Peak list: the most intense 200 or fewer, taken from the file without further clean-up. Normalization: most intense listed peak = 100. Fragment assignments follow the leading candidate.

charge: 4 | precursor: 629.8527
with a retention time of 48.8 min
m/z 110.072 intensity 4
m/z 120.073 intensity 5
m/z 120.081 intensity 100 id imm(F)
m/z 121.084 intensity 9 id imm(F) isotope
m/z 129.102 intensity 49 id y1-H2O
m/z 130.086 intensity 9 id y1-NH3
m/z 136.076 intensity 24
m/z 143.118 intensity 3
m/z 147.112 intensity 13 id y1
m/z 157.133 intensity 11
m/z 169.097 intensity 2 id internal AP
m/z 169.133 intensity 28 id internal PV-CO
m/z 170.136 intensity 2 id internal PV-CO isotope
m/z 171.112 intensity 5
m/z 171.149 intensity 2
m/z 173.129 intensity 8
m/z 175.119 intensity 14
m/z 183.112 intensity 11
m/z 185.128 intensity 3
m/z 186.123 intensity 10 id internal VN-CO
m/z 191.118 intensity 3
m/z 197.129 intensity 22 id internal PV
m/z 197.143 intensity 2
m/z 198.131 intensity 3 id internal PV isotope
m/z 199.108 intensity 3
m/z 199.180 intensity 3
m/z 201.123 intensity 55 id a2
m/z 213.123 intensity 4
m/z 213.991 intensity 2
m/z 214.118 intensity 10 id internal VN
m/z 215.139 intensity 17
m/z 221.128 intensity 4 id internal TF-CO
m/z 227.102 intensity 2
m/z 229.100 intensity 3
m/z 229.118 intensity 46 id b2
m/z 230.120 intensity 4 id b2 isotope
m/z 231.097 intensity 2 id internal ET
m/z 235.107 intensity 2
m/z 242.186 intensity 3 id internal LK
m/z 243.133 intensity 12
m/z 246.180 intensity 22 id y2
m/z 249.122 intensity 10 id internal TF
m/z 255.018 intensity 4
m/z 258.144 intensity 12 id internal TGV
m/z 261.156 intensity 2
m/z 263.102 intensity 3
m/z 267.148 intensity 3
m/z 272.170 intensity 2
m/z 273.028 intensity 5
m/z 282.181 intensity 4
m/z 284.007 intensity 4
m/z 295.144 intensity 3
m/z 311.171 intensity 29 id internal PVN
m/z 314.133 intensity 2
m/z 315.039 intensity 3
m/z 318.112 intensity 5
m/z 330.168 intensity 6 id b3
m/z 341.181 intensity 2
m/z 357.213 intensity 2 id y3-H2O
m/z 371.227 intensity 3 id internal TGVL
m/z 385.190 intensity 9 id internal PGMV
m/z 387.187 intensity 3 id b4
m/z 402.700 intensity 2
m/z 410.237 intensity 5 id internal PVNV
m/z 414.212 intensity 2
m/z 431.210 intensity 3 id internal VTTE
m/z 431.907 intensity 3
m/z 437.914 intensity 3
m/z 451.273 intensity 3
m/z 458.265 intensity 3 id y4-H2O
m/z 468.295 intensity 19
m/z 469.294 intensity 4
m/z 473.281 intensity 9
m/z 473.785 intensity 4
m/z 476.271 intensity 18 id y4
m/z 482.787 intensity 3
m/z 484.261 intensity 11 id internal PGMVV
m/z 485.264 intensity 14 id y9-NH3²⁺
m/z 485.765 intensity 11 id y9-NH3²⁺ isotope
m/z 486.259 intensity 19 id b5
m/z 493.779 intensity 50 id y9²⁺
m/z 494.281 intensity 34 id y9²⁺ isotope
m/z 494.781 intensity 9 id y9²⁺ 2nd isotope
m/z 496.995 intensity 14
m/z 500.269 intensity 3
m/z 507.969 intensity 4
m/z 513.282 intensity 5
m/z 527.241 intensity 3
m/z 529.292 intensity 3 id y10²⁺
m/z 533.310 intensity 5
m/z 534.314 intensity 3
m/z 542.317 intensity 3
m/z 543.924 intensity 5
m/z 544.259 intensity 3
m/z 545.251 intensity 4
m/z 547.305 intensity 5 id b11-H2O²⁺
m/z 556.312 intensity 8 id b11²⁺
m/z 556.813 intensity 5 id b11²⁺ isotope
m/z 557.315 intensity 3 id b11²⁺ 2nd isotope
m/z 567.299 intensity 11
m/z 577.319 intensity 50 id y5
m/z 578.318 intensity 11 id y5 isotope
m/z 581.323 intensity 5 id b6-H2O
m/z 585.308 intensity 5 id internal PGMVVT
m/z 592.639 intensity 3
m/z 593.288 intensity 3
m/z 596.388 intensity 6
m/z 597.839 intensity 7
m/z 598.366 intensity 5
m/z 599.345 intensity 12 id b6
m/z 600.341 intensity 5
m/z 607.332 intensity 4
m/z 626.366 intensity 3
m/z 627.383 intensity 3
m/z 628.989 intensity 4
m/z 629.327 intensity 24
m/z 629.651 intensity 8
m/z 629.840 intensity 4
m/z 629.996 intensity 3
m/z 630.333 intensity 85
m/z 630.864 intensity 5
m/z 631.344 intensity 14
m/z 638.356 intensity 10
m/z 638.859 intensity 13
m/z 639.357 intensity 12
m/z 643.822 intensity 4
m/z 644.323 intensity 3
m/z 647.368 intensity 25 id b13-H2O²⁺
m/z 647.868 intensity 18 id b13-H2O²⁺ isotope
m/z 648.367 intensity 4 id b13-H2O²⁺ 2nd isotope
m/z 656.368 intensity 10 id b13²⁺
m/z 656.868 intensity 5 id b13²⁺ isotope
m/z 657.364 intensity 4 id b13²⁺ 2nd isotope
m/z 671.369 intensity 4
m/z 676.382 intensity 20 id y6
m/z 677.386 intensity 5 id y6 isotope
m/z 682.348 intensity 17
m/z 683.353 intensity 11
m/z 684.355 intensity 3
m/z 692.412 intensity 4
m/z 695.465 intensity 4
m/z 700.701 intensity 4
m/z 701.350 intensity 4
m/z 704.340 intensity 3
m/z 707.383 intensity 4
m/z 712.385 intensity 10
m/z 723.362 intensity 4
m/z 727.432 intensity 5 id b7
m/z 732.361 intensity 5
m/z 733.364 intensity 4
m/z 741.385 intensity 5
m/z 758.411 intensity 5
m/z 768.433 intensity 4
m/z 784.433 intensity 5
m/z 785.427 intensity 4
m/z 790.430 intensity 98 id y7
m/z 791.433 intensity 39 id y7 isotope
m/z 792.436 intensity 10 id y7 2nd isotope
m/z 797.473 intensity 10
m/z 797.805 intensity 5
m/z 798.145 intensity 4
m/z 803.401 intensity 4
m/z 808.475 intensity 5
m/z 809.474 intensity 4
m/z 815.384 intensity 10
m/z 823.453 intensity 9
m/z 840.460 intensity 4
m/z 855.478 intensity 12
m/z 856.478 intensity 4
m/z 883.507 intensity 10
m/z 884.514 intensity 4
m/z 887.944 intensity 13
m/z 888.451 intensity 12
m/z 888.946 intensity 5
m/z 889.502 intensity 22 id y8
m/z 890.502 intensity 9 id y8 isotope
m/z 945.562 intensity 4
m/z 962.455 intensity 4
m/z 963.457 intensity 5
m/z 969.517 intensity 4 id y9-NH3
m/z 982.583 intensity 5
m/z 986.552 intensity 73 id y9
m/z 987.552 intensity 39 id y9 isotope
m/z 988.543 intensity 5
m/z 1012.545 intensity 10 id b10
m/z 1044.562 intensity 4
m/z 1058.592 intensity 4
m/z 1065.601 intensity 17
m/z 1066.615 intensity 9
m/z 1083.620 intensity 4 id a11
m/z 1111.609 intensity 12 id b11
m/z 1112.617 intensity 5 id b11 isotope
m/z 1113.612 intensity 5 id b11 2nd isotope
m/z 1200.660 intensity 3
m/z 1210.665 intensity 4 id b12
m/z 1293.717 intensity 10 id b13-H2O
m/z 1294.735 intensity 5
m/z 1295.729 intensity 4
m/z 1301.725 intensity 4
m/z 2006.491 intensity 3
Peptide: VETGVLKPGMVVTFAPVNVTTEVK picked at isotope +1, 90%
Intensity explained: 59%; Precursor neutral mass: 2515.382 Da (M+1 peak); Order taken from the database: V1-E2, P8-M10, T21-E22

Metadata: The sample was taken from Homo sapiens. Protease: trypsin. How were the ions fragmented? By HCD.